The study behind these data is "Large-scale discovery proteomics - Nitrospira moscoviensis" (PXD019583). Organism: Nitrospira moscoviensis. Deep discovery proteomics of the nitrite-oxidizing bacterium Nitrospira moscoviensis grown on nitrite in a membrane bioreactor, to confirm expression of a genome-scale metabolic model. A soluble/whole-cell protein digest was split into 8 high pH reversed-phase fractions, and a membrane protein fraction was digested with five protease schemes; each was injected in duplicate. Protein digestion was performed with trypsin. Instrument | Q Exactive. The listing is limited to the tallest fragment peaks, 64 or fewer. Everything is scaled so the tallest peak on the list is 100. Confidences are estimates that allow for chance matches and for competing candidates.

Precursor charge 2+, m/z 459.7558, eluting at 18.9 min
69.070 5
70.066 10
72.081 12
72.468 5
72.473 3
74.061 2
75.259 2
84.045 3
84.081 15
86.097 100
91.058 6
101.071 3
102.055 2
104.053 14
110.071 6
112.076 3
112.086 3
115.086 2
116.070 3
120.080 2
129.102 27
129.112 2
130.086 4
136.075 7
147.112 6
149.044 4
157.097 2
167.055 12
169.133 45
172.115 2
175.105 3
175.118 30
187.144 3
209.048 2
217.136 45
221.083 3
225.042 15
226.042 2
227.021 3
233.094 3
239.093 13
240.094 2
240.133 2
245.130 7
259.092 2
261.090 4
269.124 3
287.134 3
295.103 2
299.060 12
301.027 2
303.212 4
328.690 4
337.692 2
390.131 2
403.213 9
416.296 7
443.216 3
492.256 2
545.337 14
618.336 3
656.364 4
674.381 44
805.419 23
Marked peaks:
y1 175.118
y2 303.212
y3 416.296
y4 545.337
y5 674.381
y5^2 337.692
y6 805.419
y6^2 403.213
b2 245.130
y5-H2O 656.364
y5-H2O^2 328.690
a2 217.136
ME-CO internal 233.094
EE internal 259.092
ME internal 261.090
MEE internal 390.131
imm E-H2O 84.045
imm K-NH3 84.081
imm L/I 86.097
imm E 102.055
imm M 104.053
imm R-NH3 112.086
imm R 129.112
Leading candidate: IMEELKR
Confidence in the match: high, 99%
Also possible: -
Mods: none
Elemental formula: C39H71N11O12S
Error: -3.7 ppm
Cleavages seen: 6 of 6
Source protein: sulfate adenylyltransferase (cysNC, A0A0K2G723)
Location: 592-598
Species: Nitrospira moscoviensis
Stretches of unproven order: none